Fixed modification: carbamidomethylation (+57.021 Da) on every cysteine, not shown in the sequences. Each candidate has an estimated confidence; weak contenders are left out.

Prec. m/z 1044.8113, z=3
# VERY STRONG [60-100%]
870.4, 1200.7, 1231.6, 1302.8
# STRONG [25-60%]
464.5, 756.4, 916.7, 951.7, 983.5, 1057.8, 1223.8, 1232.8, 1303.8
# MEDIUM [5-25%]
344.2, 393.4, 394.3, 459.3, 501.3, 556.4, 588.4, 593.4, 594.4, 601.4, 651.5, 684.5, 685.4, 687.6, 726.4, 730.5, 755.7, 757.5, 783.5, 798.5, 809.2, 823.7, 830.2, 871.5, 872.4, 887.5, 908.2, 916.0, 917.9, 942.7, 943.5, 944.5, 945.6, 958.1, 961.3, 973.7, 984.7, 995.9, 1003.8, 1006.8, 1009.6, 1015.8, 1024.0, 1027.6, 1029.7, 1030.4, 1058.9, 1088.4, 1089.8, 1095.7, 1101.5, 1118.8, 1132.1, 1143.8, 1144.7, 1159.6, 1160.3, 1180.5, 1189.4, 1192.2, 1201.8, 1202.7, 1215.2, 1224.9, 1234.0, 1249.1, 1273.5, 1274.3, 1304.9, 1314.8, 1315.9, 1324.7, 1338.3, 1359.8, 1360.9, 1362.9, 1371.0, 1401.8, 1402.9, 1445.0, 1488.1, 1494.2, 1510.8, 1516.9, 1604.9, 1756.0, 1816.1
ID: not identified
Measured neutral mass: 3131.412 Da

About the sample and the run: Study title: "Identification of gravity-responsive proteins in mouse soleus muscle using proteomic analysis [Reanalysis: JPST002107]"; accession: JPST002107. The material is from Mus musculus. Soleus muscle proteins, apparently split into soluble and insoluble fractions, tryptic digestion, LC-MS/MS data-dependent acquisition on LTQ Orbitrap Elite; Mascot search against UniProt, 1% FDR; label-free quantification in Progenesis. The digest was prepared with trypsin. Instrument: LTQ Orbitrap Elite (fragmentation by CID). Expect fragment mass errors of up to 0.5 m/z.